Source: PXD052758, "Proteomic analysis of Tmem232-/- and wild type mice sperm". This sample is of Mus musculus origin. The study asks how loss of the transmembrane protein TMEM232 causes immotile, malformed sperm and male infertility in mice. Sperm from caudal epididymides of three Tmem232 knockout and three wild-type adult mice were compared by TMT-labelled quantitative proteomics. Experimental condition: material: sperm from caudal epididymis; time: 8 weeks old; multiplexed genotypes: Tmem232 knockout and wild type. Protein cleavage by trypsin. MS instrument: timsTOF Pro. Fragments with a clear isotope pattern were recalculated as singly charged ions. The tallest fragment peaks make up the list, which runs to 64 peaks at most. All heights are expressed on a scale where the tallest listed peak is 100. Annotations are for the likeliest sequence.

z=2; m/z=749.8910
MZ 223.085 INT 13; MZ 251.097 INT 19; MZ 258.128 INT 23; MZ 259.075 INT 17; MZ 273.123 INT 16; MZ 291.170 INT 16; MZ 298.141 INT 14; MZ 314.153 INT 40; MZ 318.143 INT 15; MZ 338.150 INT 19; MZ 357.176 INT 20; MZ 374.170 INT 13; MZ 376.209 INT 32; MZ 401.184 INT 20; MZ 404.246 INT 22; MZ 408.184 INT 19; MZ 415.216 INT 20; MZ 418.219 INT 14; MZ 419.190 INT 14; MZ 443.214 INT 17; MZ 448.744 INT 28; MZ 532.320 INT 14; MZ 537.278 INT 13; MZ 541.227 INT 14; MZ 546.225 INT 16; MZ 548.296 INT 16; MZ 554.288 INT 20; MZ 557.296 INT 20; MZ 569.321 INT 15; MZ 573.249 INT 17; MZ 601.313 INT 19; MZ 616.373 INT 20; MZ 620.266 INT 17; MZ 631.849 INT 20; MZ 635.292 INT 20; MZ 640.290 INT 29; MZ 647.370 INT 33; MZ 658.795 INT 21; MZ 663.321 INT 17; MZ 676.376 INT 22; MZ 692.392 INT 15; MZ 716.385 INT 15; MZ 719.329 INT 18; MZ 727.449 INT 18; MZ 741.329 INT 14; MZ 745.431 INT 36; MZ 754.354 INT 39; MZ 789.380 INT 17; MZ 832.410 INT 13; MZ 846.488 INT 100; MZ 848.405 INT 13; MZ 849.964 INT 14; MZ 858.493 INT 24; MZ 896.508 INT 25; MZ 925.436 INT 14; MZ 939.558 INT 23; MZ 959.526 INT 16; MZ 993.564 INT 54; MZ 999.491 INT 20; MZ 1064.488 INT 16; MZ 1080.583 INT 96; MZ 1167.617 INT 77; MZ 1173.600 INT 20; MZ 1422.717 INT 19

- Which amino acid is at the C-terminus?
  L/I (leucine or isoleucine).

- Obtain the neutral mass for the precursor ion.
  1497.767 Da. Working: subtract the proton mass 1.00728 from the m/z, then multiply by 2.

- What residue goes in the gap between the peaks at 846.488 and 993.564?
  That is a gap of 147.076, so it matches phenylalanine (F) (residue mass 147.068).

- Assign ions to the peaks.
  {"y4": 532.320, "y6": 745.431, "y7": 846.488, "y8": 993.564, "y9": 1080.583, "y10": 1167.617, "b4": 419.190, "b7": 754.354, "y11-H2O++": 631.849, "b3-H2O": 314.153, "b4-H2O": 401.184, "b6-H2O": 635.292}

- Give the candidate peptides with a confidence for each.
  MSLSSFTVNRPFL (very strong)

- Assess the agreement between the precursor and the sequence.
  Theoretical m/z 749.8898; mass error +1.6 ppm.

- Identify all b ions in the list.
  b4 and b7.